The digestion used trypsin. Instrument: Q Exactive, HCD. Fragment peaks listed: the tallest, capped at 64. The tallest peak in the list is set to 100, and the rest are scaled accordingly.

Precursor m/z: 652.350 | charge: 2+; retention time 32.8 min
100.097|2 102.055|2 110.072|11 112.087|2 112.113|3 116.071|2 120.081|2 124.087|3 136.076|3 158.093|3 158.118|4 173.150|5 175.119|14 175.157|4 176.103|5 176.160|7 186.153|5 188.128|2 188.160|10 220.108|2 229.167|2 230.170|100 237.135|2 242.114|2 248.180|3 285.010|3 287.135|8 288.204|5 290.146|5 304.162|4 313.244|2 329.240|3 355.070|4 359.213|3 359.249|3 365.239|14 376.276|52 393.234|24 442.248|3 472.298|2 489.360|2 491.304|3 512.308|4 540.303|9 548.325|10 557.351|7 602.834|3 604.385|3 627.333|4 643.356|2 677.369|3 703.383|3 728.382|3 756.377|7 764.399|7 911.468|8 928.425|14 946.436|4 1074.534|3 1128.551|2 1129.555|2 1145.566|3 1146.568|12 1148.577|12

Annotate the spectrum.
376.276 y1, 491.304 y2, 548.325 y3, 677.369 y4, 764.399 y5, 911.468 y6, 393.234 b1, 540.303 b2, 627.333 b3, 756.377 b4, 928.425 b6, 359.249 y1-NH3, 365.239 a1, 512.308 a2, 728.382 a4, 102.055 immonium E, 120.081 immonium F, 136.076 immonium Y, 230.170 tag ion

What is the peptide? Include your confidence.
#1 [TMT6plex]-YFSEGDK[TMT6plex]: 99%

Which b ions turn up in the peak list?
b1, b2, b3, b4 and b6.

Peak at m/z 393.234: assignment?
You are looking at b1 at m/z 393.234, which corresponds to the first residue (Y), charge 1+.